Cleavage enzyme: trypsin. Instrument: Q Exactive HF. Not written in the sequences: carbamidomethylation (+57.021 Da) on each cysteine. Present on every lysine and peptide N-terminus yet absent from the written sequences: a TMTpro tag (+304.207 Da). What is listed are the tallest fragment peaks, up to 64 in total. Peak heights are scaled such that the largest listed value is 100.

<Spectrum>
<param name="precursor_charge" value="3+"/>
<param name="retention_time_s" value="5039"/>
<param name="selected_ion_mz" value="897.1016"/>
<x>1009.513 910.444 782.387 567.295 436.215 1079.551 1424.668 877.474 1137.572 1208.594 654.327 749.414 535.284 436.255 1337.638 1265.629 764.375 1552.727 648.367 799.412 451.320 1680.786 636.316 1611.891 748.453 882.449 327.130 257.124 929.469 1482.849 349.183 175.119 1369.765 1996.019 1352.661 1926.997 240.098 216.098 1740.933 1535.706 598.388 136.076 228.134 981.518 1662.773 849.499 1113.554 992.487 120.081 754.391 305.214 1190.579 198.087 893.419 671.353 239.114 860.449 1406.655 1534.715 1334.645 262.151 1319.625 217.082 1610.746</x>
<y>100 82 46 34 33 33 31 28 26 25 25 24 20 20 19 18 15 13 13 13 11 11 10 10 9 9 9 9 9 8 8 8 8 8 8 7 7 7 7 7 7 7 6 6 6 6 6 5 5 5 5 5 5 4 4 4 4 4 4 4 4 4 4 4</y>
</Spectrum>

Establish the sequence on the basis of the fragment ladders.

Since the precursor at m/z 897.1016 has charge 3+, its neutral mass is 2688.283 Da.

y series, C-terminal residue first, counted from water plus a proton (19.018):
y1 175.119: +156.101 = R
y2 262.151: +87.032 = S
y3 349.183: +87.032 = S
y4 436.215: +87.032 = S
y5 535.284: +99.069 = V
y6 648.367: +113.083 = L/I
y7 749.414: +101.047 = T
y8 877.474: +128.060 = Q
y10 1079.551: +202.077 = possibly A + M, or D + S, or T + T
y11 1208.594: +129.043 = E
y12 1337.638: +129.044 = E
y13 1424.668: +87.030 = S
y14 1552.727: +128.059 = Q
y15 1680.786: +128.059 = Q
What is left from the last y ion to MH+: 1008.50 = unidentified residues

b series (read from the N-terminus; start 1.007, a proton):
b1 436.255: +435.248 = M with the terminal +304.21
b2 567.295: +131.040 = M
b3 654.327: +87.032 = S
b4 782.387: +128.060 = Q
b5 910.444: +128.057 = Q
b6 1009.513: +99.069 = V
b7 1137.572: +128.059 = Q
b8 1265.629: +128.057 = Q
b9 1352.661: +87.032 = S
b11 1610.746: +258.085 = a mass that would fit E + E

Together the steps give MMSQQVQQSEE<202.077>QTLVSSSR, with each open stretch written as its mass. Read L as L or I.

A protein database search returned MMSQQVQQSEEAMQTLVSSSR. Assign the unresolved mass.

AM weighs 202.078, for the gap of 202.077.
Its calculated mass is 2688.284 Da, and the precursor gives 2688.283.

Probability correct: 99%
Peak identities: 175.12 [y1], 198.09 [internal SQ-H2O], 216.10 [internal SQ], 217.08 [internal SE], 228.13 [internal QV], 257.12 [internal QQ], 262.15 [y2], 305.21 [intact tag], 349.18 [y3], 436.22 [y4], 436.26 [b1], 535.28 [y5], 567.30 [b2], 636.32 [b3-H2O], 648.37 [y6], 654.33 [b3], 749.41 [y7], 754.39 [a4], 764.38 [b4-H2O], 782.39 [b4], 860.45 [y8-NH3], 877.47 [y8], 882.45 [a5], 893.42 [b5-NH3], 910.44 [b5], 981.52 [a6], 992.49 [b6-NH3], 1009.51 [b6], 1079.55 [y10], 1137.57 [b7], 1190.58 [y11-H2O], 1208.59 [y11], 1265.63 [b8], 1319.63 [y12-H2O], 1334.65 [b9-H2O], 1337.64 [y12], 1352.66 [b9], 1406.66 [y13-H2O], 1424.67 [y13], 1534.72 [y14-H2O], 1535.71 [y14-NH3], 1552.73 [y14], 1610.75 [b11], 1662.77 [y15-H2O], 1680.79 [y15]